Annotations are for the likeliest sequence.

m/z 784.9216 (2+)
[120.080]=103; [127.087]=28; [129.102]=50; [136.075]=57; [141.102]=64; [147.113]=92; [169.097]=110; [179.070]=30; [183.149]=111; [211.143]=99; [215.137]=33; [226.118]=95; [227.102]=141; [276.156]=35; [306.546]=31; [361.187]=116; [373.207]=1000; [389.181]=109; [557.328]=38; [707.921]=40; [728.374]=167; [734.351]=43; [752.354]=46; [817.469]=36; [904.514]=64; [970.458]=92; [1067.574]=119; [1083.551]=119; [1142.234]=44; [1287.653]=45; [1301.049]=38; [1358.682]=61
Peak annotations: {"immonium F": 120.08, "y_1-H2O": 129.10, "immonium Y": 136.08, "internal PA-CO": 141.10, "y_1": 147.11, "internal PA": 169.10, "a_2": 183.15, "b_2": 211.14, "internal PAG": 226.12, "internal PE": 227.10, "y_2": 276.16, "y_3": 373.21, "internal PAGY": 389.18, "y_5": 557.33, "y_13 2+": 728.37, "b_7-H2O": 734.35, "b_7": 752.35, "y_7": 817.47, "y_8": 904.51, "y_9": 1067.57, "b_10": 1083.55, "y_11": 1287.65, "y_12": 1358.68}
Match: IPAGYYSLFAIPEK
Reliability: 99%
Modified residues: none; Monoisotopic mass: 1567.8286 Da; Error: +0.0 ppm; Cleavages seen: 11 of 13; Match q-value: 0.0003; From protein: DUF2911 domain-containing protein (Fjoh_4199, A5FC63); Position in protein: 103-116; Protein's organism: Flavobacterium johnsoniae; Measured neutral mass: 1567.829 Da; Order not fixed by the main ion series: G4-Y5, L8-F9

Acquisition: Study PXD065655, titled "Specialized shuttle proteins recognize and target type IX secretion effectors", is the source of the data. Sample from Flavobacterium johnsoniae. Sample conditions: strain: CJ1827 (streptomycin-resistant derivative of ATCC 17061); material: cell lysate; medium: Casitone Yeast Extract (CYE); extract: anti-GFP co-immunoprecipitation after DSSO cross-linking. Protease used: trypsin. The peptides were measured on Q Exactive Plus. Peaks come from MaxQuant's processed lists, in which most multiply charged fragments are given as 1+.